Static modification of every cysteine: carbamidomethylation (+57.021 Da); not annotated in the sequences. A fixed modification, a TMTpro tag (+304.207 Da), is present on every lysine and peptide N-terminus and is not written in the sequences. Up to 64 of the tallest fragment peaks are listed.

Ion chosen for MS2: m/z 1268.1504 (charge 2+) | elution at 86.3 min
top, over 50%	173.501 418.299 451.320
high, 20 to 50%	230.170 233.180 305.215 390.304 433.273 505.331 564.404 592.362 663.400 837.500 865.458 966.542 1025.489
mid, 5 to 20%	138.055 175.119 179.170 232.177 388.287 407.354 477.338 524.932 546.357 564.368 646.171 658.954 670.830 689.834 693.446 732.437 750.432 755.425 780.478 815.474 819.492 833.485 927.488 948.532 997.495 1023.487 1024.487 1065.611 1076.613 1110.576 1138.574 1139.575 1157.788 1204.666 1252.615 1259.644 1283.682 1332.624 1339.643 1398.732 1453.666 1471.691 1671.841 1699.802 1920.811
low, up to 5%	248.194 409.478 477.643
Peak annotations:
y1 +K 451.320
y2 +L 564.404
y3 +E 693.446
y4 +S 780.478
y5 +G 837.500
y6 +E 966.542
y7 +V 1065.611
y9 +SM 1283.682
b1 +I 418.299
b2 +S 505.331
b3 +S 592.362
b4 +A 663.400
b5 +S 750.432
b6 +D 865.458
b7 +C 1025.489
b8 +I 1138.574
b9 +N 1252.615
b10 +S 1339.643
y5-H2O 819.492
y6-H2O 948.532
b11-NH3 1453.666
a1 390.304
a2 477.338
a3 564.368
a7 997.495
a8 1110.576
precursor-NH3++ 1259.644
tag ion 305.215
b8 isotope 1139.575
Sequence: ISSASDCINSMVEGSELK - very strong, 99%
Modified residues: only the fixed ones; Elemental formula: C93[13C]14H181N23[15N]4O38S2; Precursor error: +0.4 ppm; Intensity explained: 63%; Species: Rattus norvegicus; Residues whose order the peaks leave open: none

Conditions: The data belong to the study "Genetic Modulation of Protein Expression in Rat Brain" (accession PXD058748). In terms of species, the sample is from Rattus norvegicus. The sample: material: whole brain. Proteolysis was carried out with trypsin. The instrument was Orbitrap Fusion, and the fragmentation method was HCD.